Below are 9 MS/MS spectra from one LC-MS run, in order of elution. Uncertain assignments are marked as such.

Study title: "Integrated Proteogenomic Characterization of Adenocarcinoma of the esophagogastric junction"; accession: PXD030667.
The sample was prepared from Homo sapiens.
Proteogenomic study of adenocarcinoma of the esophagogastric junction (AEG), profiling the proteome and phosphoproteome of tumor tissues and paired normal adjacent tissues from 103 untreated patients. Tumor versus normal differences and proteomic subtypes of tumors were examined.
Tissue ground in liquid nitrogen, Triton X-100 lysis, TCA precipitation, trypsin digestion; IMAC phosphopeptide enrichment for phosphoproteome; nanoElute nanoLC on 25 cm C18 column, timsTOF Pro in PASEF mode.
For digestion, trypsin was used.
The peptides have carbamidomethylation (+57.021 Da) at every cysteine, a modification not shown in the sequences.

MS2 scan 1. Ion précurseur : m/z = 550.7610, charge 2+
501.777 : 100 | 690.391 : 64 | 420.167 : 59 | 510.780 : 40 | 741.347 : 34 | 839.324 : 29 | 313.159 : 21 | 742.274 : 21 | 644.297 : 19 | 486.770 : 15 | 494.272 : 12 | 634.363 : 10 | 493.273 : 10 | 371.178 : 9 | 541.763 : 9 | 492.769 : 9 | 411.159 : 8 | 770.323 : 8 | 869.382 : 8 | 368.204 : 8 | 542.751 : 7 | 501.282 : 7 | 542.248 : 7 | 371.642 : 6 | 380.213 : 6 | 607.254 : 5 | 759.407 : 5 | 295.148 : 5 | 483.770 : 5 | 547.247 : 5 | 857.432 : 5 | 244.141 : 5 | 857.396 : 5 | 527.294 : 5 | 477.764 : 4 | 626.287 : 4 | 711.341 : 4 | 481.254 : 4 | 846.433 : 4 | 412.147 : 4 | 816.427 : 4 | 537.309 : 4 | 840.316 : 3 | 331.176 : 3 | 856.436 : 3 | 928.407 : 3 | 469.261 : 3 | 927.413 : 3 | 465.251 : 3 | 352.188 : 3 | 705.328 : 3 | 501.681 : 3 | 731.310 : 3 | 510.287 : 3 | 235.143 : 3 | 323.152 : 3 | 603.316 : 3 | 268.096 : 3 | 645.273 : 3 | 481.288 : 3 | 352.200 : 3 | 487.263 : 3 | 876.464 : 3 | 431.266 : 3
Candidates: {"RSS(+79.97)PVYVGR": 0.99}
PTMs: phosphorylation on S3
Backbone bonds with an ion: 5 of 8
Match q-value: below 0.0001
Assignments:
b2+: 244.141
b3-H3PO4+: 313.159
y7-H3PO4++: 380.213
y4+: 494.272
parent-H3PO4++: 501.777
parent-H2O++: 541.763
parent-NH3++: 542.248
parent-NH3++ isotope: 542.751
b5+: 607.254
y6+: 690.391
y7-H3PO4+: 759.407
b6+: 770.323
y8-H3PO4+: 846.433
y7+: 857.396
b7+: 869.382
y8-NH3+: 927.413

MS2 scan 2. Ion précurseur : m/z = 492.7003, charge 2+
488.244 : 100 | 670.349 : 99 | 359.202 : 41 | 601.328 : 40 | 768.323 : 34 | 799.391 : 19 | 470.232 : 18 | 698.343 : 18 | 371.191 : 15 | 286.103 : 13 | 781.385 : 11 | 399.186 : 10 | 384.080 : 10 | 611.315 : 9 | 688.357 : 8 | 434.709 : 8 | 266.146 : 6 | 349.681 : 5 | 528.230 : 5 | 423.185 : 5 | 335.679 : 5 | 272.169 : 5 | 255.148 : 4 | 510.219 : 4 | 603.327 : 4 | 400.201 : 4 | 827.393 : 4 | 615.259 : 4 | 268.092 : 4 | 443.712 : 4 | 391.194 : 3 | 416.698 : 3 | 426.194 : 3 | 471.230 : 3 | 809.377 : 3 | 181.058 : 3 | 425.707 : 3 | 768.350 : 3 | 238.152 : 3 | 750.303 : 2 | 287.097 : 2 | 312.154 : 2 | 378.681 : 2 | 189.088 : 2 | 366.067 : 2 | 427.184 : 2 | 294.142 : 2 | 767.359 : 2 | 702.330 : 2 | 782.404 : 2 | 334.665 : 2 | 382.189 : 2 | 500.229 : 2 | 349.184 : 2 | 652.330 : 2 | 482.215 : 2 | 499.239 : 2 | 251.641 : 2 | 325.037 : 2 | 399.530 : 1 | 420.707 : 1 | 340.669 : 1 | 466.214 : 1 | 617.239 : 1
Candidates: {"SES(+79.97)LESPR": 0.99}
PTMs: phosphorylation on S3
Backbone bonds with an ion: 5 of 7
Assignments:
a2+: 189.088
y2-NH3+: 255.148
y2+: 272.169
b3-H3PO4+: 286.103
y6-H3PO4++: 335.679
y3+: 359.202
b3-H2O+: 366.067
b3+: 384.080
b4-H3PO4+: 399.186
y7-H3PO4++: 400.201
parent-H3PO4++: 443.712
y4-H2O+: 470.232
y4+: 488.244
b5-H3PO4+: 528.230
y5+: 601.328
b6-H3PO4+: 615.259
y6-H3PO4+: 670.349
y6+: 768.323
y7-H3PO4+: 799.391

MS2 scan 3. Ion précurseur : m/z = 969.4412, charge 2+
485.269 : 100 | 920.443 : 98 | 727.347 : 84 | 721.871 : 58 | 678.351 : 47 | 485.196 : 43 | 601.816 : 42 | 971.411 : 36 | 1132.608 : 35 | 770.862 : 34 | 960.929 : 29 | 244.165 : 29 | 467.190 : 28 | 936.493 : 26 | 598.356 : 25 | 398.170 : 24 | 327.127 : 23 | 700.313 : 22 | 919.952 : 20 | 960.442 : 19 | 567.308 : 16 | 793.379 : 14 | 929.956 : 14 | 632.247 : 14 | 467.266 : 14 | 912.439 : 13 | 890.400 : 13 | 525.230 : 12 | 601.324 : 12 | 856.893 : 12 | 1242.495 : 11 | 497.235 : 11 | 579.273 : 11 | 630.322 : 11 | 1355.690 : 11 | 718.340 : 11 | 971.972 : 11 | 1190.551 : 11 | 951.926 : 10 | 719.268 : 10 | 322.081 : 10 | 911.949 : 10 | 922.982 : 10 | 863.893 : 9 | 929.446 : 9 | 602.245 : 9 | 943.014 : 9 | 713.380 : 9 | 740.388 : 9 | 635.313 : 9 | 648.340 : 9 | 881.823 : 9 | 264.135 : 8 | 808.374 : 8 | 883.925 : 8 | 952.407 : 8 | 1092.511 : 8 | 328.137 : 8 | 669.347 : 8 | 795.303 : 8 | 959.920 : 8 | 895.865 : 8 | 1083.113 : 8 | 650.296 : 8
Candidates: {"(-17.03)-QNTASPGS(+79.97)PVNSHLPGSPK": 0.99}
PTMs: cyclisation to pyroglutamate on the N-terminus and phosphorylation on S8
Backbone bonds with an ion: 10 of 18
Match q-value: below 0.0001
Assignments:
y2+: 244.165
int PGS(+79.97): 322.081
b3+: 327.127
b4+: 398.170
b5-H2O+: 467.190
y5-H2O+: 467.266
b5+: 485.196
y5+: 485.269
y6+: 598.356
y12-H3PO4++: 601.324
int PGS(+79.97)PVN: 632.247
int PVNSHL: 648.340
y12++: 650.296
y14-H3PO4++: 678.351
y14-H2O++: 718.340
y15-H3PO4++: 721.871
y14++: 727.347
y15++: 770.862
y17++: 856.893
parent-H3PO4++: 920.443
y9+: 936.493
parent-H2O++: 960.442
parent-NH3++: 960.929
y11+: 1132.608
y14-H3PO4+: 1355.690

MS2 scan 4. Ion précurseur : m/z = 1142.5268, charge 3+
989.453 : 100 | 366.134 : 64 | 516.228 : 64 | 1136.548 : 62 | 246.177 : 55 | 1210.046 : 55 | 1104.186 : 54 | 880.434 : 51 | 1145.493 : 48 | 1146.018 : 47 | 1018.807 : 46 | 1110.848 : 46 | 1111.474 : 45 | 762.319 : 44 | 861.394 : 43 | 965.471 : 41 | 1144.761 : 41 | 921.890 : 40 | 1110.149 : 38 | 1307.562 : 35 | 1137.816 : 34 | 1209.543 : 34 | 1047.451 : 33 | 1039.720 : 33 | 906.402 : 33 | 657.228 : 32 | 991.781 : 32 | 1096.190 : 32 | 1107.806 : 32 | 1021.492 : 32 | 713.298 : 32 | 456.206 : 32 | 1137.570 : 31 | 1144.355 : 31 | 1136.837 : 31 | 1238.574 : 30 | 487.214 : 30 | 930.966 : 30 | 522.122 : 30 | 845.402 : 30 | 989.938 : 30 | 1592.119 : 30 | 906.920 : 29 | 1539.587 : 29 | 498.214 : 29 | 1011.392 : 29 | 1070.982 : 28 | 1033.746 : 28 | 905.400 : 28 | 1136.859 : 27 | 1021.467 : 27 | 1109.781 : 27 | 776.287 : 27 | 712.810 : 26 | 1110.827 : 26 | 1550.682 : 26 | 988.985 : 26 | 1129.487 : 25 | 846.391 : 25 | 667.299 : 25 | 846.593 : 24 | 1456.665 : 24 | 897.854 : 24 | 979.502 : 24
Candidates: {"VEEASPPAVQQPTDPASPTVATT(+79.97)PEPVGSDAGDK": 0.25, "VEEASPPAVQQPTDPASPTVAT(+79.97)TPEPVGSDAGDK": 0.25}
Assignments, assuming the first:
y5-H2O+: 487.214
b5-H2O+: 498.214
b5+: 516.228
y14++: 712.810
y9+: 845.402
y17++: 861.394
b9+: 880.434
b11+: 1136.548
parent-NH3+++: 1136.859
y23++: 1145.493
y24++: 1209.543
y24++ isotope: 1210.046

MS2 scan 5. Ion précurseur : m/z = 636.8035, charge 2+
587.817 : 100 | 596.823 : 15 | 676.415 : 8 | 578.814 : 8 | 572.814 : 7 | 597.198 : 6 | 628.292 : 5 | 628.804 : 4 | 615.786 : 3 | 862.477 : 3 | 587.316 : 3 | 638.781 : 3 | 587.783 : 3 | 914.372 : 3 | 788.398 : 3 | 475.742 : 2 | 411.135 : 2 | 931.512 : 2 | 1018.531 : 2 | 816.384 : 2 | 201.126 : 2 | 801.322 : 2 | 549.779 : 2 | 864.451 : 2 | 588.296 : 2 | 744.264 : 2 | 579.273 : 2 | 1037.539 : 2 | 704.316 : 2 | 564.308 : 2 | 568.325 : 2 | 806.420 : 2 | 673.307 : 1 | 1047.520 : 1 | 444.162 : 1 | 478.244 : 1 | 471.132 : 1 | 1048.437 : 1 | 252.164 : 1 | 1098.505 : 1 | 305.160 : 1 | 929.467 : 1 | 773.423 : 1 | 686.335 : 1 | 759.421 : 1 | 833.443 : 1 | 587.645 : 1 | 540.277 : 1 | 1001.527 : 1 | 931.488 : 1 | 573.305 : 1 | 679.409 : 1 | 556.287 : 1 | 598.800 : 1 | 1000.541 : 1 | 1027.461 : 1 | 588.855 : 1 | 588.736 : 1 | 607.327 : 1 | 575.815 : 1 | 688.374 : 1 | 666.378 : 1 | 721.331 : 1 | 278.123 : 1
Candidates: {"RSS(+79.97)ADFGLLAR": 0.65, "RS(+79.97)SADFGLLAR": 0.30}
Assignments, assuming the first:
b3+: 411.135
parent-H3PO4++: 587.817
b5+: 597.198
parent-NH3++: 628.292
y6+: 676.415
b6+: 744.264
y7-H2O+: 773.423
b8-H3PO4+: 816.384
y8+: 862.477
b8+: 914.372
b9-H3PO4+: 929.467
y9-H3PO4+: 931.488
y10-H3PO4+: 1018.531
b9+: 1027.461
b10+: 1098.505

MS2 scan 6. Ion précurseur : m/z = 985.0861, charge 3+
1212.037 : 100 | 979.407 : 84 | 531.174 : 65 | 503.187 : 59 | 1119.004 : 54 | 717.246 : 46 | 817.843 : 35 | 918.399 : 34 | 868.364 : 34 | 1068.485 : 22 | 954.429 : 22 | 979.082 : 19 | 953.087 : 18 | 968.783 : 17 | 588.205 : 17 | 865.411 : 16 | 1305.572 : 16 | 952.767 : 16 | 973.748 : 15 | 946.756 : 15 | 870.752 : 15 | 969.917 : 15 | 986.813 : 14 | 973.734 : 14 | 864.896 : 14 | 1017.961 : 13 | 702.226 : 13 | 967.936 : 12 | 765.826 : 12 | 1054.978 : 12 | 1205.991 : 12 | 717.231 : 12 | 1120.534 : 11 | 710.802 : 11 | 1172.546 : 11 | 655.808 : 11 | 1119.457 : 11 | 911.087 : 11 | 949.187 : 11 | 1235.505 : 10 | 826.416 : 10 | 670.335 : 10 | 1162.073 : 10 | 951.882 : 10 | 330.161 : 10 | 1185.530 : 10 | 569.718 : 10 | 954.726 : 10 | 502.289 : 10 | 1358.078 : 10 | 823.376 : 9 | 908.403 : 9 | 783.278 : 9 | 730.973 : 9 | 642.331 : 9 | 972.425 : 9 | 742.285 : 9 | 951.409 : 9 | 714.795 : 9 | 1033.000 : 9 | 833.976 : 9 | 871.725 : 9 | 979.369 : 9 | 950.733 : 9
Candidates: {"DDNWGETTTVVTGTSEHSIS(+79.97)HDDLTR": 0.45, "DDNWGETTTVVTGTSEHS(+79.97)ISHDDLTR": 0.25, "DDNWGETTTVVTGTS(+79.97)EHSISHDDLTR": 0.10}
Assignments, assuming the first:
b5+: 588.205
b6+: 717.246
y14++: 817.843
y15++: 868.364
y24+++: 908.403
parent-H2O+++: 979.082
parent-NH3+++: 979.407
y18++: 1017.961
y19++: 1068.485
y20++: 1119.004
b10+: 1119.457
y22++: 1212.037

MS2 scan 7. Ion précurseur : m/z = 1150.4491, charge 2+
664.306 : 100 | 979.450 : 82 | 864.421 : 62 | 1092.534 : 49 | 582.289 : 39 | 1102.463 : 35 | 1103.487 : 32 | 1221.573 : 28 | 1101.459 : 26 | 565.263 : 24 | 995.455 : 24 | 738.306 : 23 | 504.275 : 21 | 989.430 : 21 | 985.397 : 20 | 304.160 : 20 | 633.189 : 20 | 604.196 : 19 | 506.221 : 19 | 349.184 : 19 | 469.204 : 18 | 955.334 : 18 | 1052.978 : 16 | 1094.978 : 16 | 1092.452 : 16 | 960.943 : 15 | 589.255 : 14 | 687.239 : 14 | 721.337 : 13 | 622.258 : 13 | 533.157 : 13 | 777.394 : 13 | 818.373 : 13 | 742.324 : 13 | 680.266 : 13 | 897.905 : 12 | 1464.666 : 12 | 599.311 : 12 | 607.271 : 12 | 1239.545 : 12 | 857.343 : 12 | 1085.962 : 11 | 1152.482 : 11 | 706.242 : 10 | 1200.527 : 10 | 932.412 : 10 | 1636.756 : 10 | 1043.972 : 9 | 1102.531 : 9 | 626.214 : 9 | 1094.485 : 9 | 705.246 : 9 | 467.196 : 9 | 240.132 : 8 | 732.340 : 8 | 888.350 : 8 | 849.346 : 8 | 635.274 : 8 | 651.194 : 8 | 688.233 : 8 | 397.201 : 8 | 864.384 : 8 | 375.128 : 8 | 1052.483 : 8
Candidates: {"(-17.03)-QPS(+79.97)VETLDS(+79.97)PTGSHVEWCK": 0.90}
PTMs: cyclisation to pyroglutamate on the N-terminus, phosphorylation on S3 and phosphorylation on S9
Backbone bonds with an ion: 6 of 18
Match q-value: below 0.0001
Assignments:
b5-H3PO4+: 506.221
b5+: 604.196
b6-H3PO4+: 607.271
y4+: 622.258
y11-H3PO4++: 635.274
b6-H2O+: 687.239
b6-NH3+: 688.233
b6+: 705.246
y5+: 721.337
y15-H3PO4++: 864.384
y8-NH3+: 985.397
parent-H3PO4++: 1101.459
y9+: 1103.487
y10+: 1200.527

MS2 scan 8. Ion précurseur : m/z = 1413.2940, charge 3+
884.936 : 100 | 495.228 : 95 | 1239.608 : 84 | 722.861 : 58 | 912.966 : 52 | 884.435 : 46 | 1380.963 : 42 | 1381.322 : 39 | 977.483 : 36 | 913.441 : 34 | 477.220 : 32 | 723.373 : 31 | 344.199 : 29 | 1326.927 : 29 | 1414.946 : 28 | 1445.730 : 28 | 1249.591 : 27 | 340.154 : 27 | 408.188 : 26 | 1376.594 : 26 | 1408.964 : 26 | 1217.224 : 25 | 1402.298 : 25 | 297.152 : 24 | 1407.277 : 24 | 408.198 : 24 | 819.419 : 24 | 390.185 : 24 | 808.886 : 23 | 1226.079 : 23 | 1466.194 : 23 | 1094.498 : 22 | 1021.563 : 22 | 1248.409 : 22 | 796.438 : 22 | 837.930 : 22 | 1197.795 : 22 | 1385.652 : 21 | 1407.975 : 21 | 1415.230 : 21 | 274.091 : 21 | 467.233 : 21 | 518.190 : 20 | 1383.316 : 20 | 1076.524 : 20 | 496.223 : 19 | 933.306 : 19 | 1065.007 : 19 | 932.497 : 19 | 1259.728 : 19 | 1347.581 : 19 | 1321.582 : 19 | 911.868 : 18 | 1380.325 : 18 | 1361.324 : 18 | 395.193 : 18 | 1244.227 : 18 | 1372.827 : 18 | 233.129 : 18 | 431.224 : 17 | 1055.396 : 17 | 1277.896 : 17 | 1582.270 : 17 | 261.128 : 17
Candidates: {"M(+15.99)LFSPEEMDLS(+79.97)QEQPLDAQQGPPEPAQESLSGSESKPK": 0.85}
PTMs: oxidation on M1 and phosphorylation on S11
Backbone bonds with an ion: 9 of 37
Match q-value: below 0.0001
Assignments:
a2+: 233.129
b2+: 261.128
b3-CH4SO+: 344.199
b3-H2O+: 390.185
int PEPA: 395.193
b3+: 408.198
a4+: 467.233
b4-H2O+: 477.220
b4+: 495.228
y14++: 722.861
y8+: 819.419
y17++: 884.435
y18++: 912.966
y9+: 932.497
y21++: 1076.524
parent-H2O+++: 1407.277
y28-H3PO4++: 1466.194

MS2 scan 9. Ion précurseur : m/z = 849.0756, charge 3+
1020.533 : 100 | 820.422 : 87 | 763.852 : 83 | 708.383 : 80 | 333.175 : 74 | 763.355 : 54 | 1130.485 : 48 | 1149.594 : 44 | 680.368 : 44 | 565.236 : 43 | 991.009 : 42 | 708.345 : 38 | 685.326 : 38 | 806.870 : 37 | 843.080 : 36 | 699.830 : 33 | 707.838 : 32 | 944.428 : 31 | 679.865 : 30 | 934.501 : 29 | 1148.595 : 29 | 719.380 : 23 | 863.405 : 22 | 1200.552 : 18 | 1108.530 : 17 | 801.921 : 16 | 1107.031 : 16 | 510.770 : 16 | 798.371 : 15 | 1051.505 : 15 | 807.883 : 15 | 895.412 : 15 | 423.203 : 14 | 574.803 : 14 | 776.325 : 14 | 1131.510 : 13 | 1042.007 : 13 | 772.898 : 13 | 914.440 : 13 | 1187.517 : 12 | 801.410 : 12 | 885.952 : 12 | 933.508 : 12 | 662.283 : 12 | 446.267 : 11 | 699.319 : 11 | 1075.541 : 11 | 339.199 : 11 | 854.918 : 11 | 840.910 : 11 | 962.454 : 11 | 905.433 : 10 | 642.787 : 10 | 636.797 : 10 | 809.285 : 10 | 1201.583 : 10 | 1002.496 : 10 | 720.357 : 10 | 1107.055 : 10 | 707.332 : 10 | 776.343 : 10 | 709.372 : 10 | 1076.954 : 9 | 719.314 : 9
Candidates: {"KTS(+79.97)PAPGGPAGEGPLQSLTCLIGEK": 0.90, "KT(+79.97)SPAPGGPAGEGPLQSLTCLIGEK": 0.10}
PTMs: phosphorylation on S3
Backbone bonds with an ion: 16 of 24
Assignments, assuming the first:
y3+: 333.175
int PLQ: 339.199
y4+: 446.267
y9++: 510.770
b5+: 565.236
y10++: 574.803
b14++: 642.787
b6+: 662.283
y12++: 679.865
y12++ isotope: 680.368
b15++: 699.319
y13++: 708.383
b7+: 719.314
y6+: 719.380
b16++: 763.355
b16++ isotope: 763.852
y14++: 772.898
b8+: 776.343
b17-NH3++: 798.371
y15++: 801.410
b17++: 806.870
y7+: 820.422
parent-H2O+++: 843.080
b18++: 863.405
b19-NH3++: 905.433
y8+: 933.508
b10+: 944.428
y20++: 991.009
y9+: 1020.533
b22++: 1107.031
b12+: 1130.485
y10+: 1148.595
b13+: 1187.517
y24-NH3++: 1200.552